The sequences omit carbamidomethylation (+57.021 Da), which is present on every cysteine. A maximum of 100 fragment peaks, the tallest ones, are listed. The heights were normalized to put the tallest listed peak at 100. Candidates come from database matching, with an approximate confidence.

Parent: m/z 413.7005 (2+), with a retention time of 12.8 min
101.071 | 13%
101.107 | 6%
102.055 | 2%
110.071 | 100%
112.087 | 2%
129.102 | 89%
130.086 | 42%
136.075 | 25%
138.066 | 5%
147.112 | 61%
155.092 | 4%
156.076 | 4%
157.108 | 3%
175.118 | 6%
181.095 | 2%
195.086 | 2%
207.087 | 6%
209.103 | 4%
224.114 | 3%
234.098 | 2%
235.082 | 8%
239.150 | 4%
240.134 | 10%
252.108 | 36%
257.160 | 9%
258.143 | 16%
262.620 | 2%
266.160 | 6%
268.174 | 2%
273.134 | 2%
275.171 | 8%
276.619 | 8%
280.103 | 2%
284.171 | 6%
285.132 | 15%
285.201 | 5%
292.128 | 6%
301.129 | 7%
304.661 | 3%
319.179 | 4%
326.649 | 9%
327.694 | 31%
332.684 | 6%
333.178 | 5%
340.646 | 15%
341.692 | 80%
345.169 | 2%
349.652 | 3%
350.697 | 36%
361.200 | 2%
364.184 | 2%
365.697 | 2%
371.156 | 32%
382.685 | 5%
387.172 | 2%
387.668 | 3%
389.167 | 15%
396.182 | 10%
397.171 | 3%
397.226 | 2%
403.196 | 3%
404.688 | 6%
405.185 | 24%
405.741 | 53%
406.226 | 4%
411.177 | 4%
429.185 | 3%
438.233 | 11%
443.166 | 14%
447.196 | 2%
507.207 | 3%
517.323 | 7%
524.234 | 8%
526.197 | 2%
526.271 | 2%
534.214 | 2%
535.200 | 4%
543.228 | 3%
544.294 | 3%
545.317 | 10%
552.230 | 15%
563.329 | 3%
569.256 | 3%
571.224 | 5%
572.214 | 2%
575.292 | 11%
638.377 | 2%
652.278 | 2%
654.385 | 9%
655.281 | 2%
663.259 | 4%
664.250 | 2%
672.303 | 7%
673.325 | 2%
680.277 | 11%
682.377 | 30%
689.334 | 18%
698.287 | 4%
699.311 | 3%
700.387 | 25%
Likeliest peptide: HNHYQK (prob. 98%)
Modifications: none; Chemical formula: C36H51N13O10; Precursor mass error: -2.1 ppm; Intensity explained: 54%; Bonds covered: 5 of 5; Taxon: Homo sapiens; Measured neutral mass: 825.386 Da; Stretches of unproven order: none
What each peak is:
- 147.112: y1 +K
- 275.171: y2 +Q
- 438.233: y3 +Y
- 575.292: y4 +H
- 689.334: y5 +N
- 345.169: y5²⁺
- 252.108: b2 +HN
- 389.167: b3 +H
- 552.230: b4 +Y
- 276.619: b4²⁺
- 340.646: b5²⁺ +Q
- 129.102: y1-H2O
- 130.086: y1-NH3
- 257.160: y2-H2O
- 258.143: y2-NH3
- 672.303: y5-NH3
- 234.098: b2-H2O
- 235.082: b2-NH3
- 371.156: b3-H2O
- 534.214: b4-H2O
- 535.200: b4-NH3
- 663.259: b5-NH3
- 224.114: a2
- 524.234: a4
- 405.185: precursor-NH3²⁺
- 273.134: internal-HY-CO
- 292.128: internal-YQ
- 301.129: internal-HY
- 429.185: internal-HYQ
- 543.228: internal-NHYQ
- 101.071: immonium Q
- 101.107: immonium K
- 110.071: immonium H
- 136.075: immonium Y

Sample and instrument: In terms of species, the sample is from Homo sapiens. Conditions of this sample: material: primary fallopian tube epithelial cells. Digestion: trypsin. Fragmentation type: HCD.